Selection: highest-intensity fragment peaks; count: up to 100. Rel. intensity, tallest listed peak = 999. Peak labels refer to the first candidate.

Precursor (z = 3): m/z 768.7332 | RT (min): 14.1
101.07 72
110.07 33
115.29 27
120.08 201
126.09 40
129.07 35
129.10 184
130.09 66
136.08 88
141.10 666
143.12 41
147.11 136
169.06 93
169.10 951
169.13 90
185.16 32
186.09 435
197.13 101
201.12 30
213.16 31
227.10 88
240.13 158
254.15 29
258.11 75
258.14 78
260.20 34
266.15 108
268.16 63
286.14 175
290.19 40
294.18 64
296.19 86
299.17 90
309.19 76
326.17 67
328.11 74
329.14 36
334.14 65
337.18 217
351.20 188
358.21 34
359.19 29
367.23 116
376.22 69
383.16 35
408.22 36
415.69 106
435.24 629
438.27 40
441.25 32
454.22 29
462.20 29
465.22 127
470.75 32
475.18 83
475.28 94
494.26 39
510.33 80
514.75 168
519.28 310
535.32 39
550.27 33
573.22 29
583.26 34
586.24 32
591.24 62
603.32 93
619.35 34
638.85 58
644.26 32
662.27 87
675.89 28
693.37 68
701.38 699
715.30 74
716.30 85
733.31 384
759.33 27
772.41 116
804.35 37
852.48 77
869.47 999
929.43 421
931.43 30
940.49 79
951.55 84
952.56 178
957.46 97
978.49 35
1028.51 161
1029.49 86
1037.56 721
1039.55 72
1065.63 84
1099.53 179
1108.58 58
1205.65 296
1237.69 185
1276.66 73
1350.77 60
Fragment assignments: 147.11: y1, 376.22: y3, 475.28: y4, 701.38: y6, 351.20: y6++, 772.41: y7, 869.47: y8, 435.24: y8++, 940.49: y9, 470.75: y9++, 1037.56: y10, 519.28: y10++, 1108.58: y11, 1205.65: y12, 603.32: y12++, 1276.66: y13, 638.85: y13++, 334.14: b3, 462.20: b4, 591.24: b5, 662.27: b6, 733.31: b7, 929.43: b9, 1028.51: b10, 1099.53: b11, 129.10: y1-H2O, 130.09: y1-NH3, 358.21: y3-H2O, 359.19: y3-NH3, 573.22: b5-H2O, 644.26: b6-H2O, 715.30: b7-H2O, 141.10: int. AP-CO, 169.10: int. AP, 169.13: int. PV-CO, 197.13: int. PV, 227.10: int. PE, 240.13: int. AAP, 258.11: int. Q[+0.9840]Q, 266.15: int. PAP, 268.16: int. APV, 296.19: int. PVV, 326.17: int. PEV, 329.14: int. QEA, 337.18: int. APAP, 367.23: int. APVV, 454.22: int. PEVQ, 494.26: int. PAPEV, 535.32: int. PVVAPA, 101.07: Imm-Q, 120.08: Imm-F
First choice: FGQ[+0.9840]QEAAPVVAPAPAPAPEVQTK, fairly confident, 90%; FGQQ[+0.9840]EAAPVVAPAPAPAPEVQTK, doubtful, 5%
The doubt is over which residue is modified.
Modifications: deamidation on Q3; Calculated monoisotopic mass: 2303.1798 Da; Mass error: -0.9 ppm; Backbone bonds with an ion: 17 of 22; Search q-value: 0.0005

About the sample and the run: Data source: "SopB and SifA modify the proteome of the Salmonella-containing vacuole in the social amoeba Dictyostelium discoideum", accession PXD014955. Species listed for the study: Dictyostelium discoideum and Salmonella enterica subsp. enterica serovar Typhimurium str. 14028S. Sample conditions: fraction: gel slice 7. The digesting enzyme was trypsin. Recorded with HCD fragmentation (instrument: Q Exactive).